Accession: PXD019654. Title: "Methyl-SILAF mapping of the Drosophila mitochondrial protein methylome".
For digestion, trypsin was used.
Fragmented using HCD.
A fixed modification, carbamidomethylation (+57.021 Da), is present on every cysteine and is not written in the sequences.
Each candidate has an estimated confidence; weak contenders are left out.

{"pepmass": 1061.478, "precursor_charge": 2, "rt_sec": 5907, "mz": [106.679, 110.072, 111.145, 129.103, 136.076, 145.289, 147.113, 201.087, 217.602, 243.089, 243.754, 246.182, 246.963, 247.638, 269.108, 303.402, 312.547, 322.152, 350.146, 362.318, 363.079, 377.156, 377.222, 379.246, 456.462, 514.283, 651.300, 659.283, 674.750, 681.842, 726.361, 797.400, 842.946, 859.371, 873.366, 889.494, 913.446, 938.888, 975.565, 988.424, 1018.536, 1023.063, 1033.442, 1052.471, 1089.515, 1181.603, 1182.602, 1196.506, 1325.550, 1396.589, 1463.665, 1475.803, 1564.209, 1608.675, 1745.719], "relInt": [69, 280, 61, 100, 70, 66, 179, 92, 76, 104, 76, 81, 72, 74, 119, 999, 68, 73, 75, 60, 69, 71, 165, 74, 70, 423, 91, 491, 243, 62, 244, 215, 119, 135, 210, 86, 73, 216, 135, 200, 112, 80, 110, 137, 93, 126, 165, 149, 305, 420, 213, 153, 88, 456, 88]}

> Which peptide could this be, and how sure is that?
[Gln->pyro-Glu]-QRFEDCTLYEAPDHMVK (prob. 99%)

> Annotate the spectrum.
147.11 (y1), 246.18 (y2), 377.22 (y3), 514.28 (y4), 726.36 (y6), 797.40 (y7), 1089.52 (y9), 1463.67 (y12), 659.28 (b5), 1033.44 (b8), 1196.51 (b9), 1325.55 (b10), 1396.59 (b11), 1608.68 (b13), 1745.72 (b14), 873.37 (b14²⁺), 938.89 (b15²⁺), 988.42 (b16²⁺), 129.10 (y1-H2O), 1052.47 (precursor-H2O²⁺), 201.09 (internal-EA), 269.11 (internal-HM), 350.15 (internal-PDH), 110.07 (imm(H)), 136.08 (imm(Y))

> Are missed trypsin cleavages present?
Yes; the enzyme missed 1, after R2.

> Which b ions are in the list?
b5, b8, b9, b10, b11, b13, b14, b15 and b16.